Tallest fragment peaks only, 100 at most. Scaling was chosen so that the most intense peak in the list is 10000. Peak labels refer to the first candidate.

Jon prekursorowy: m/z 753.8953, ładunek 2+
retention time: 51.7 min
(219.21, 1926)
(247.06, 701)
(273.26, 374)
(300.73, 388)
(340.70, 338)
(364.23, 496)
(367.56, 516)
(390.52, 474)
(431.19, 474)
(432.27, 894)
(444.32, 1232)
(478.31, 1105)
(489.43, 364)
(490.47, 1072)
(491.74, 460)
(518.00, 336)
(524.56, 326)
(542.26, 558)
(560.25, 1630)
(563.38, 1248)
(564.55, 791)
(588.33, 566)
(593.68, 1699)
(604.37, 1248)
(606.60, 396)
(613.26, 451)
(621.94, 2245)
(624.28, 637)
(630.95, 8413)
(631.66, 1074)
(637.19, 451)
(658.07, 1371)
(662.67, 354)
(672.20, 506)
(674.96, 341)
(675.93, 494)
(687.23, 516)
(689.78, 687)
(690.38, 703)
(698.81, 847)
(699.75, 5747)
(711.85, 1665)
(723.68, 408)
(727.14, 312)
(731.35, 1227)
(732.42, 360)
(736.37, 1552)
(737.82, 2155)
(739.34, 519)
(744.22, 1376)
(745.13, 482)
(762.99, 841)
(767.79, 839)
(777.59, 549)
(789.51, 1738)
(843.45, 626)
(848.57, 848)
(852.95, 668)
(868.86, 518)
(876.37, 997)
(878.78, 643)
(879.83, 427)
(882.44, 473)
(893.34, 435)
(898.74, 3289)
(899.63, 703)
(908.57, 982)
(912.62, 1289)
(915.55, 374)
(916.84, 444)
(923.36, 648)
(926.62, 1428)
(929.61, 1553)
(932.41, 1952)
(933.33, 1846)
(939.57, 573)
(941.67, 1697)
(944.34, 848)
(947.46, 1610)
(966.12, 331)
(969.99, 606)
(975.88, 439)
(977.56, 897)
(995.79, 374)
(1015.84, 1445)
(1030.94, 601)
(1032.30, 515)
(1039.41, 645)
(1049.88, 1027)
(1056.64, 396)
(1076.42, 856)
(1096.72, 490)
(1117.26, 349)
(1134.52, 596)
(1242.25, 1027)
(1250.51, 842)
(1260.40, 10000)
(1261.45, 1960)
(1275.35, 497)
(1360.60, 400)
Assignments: 1260.40 -> y12, 630.95 -> y12^2+ or b6, 560.25 -> b5, 947.46 -> y9, 744.22 -> b7, 563.38 -> y5, 876.37 -> y8, 1076.42 -> y10, 944.34 -> b9, 247.06 -> b2, 745.13 -> b7 M+1, 431.19 -> b4, 613.26 -> b6-18, 1360.60 -> b13
Rank 1: M[Oxidation]VPSEAISLSETVK
Posterior probability: 0.99
Modified residues: oxidation on M1 | Chemical formula: C64H111N15O24S | From protein: CD109 antigen (CD109, Q6YHK3)

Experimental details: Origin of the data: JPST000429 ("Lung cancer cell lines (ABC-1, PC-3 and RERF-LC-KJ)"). The sample was taken from Homo sapiens. Recorded for this sample: strain: ABC-1; material: cells; health: lung adenocarcinoma. Digest: trypsin. The peptide ions were fragmented by CID; the mass spectrometer was LTQ Orbitrap. MS2 resolution: low (0.5 m/z tolerance).